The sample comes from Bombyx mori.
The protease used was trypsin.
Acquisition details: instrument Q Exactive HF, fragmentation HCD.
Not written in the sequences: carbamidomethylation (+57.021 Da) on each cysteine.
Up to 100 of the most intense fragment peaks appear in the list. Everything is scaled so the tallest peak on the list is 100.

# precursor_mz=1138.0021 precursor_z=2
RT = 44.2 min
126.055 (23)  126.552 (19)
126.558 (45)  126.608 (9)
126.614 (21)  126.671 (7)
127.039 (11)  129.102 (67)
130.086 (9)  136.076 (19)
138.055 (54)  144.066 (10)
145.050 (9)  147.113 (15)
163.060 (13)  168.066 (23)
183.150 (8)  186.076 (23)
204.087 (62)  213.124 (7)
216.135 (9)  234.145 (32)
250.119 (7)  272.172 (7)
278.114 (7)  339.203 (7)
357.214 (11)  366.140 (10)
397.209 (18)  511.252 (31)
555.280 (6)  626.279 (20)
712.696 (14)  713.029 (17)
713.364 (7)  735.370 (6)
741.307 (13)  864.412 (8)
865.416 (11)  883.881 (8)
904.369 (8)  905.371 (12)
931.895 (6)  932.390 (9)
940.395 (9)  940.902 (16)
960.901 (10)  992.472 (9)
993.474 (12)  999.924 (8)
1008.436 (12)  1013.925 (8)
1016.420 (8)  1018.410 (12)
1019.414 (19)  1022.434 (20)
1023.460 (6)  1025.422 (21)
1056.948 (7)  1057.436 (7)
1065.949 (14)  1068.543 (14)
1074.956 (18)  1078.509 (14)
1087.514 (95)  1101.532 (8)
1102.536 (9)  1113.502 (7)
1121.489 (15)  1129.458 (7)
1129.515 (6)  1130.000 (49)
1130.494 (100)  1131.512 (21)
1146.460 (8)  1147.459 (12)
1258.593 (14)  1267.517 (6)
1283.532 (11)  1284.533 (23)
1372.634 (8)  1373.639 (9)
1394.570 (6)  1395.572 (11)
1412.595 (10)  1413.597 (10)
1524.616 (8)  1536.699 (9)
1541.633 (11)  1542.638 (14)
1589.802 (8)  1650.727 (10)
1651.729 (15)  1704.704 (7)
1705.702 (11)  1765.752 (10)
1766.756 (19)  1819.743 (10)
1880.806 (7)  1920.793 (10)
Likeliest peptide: KVETNYEQHQNYDDNYSK [0.99]
Molecular formula: C97H139N27O37; Theoretical neutral mass: 2273.9825 Da; Cleavages seen: 12 of 17; Order not shown by the fragments: K1-E3, T4-Y6, H9-Q10
Explained peaks: 147.113 is y1 | 234.145 is y2 | 397.209 is y3 | 511.252 is y4 | 626.279 is y5 | 741.307 is y6 | 904.369 is y7 | 1018.410 is y8 | 1283.532 is y10 | 357.214 is b3 | 735.370 is b6 | 864.412 is b7 | 992.472 is b8 | 129.102 is y1-H2O | 130.086 is y1-NH3 | 216.135 is y2-H2O | 1394.570 is y11-NH3 | 339.203 is b3-H2O | 555.280 is b5-NH3 | 136.076 is imm(Y)